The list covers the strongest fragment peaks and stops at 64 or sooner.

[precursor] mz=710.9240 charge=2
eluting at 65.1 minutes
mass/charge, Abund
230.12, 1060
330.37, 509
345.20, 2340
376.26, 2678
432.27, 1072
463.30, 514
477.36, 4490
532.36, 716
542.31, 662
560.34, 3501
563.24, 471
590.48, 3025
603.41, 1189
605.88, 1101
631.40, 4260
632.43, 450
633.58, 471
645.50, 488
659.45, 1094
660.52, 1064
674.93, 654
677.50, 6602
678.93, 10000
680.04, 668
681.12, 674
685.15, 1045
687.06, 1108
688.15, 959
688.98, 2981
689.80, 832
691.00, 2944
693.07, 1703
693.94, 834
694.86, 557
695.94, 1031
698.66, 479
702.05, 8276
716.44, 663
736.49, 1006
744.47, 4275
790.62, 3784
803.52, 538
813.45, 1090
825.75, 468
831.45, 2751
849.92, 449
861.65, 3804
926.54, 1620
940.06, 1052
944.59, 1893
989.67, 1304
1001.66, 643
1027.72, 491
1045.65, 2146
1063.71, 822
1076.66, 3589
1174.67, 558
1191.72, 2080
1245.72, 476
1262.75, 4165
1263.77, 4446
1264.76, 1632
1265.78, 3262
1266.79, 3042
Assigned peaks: 376.26 = y1; 477.36 = y2; 590.48 = y3; 677.50 = y4; 790.62 = y5; 861.65 = y6; 989.67 = y7; 1076.66 = y8; 345.20 = b1; 432.27 = b2; 560.34 = b3; 631.40 = b4; 744.47 = b5; 831.45 = b6; 944.59 = b7; 1045.65 = b8; 659.45 = y4-H2O; 330.37 = y4-H2O^2; 542.31 = b3-H2O; 813.45 = b6-H2O; 926.54 = b7-H2O; 1027.72 = b8-H2O; 532.36 = a3; 603.41 = a4; 716.44 = a5; 803.52 = a6; 702.05 = parent-H2O^2; 632.43 = b4 iso1
Proposed sequence: [TMT6plex]-DSQALSLTK[TMT6plex] (very strong)
PTMs: a TMT 6/10/11-plex tag on the N-terminus and a TMT 6/10/11-plex tag on K9; Cleavages seen: 8 of 8; From protein: Centromere protein F (CENPF, P49454); Species: Homo sapiens; Neutral mass: 1419.833 Da; Residues whose order the peaks leave open: none

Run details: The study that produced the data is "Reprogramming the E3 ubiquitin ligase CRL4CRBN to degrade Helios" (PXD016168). Source organism: Homo sapiens. Conditions of this sample: run type: fraction series; strain: Jurkat; material: cells; health: T-cell acute lymphoblastic leukemia cell line; time: 4 hours; tmt channels: vehicle (DMSO) x3, ALV1 1 µM, ALV2 1 µM; fraction: 24. Proteolytic enzyme: trypsin. The fragmentation method was CID, and the measurements were made on Orbitrap Fusion Lumos. Fragments were measured at unit resolution, so match them within 0.5 m/z.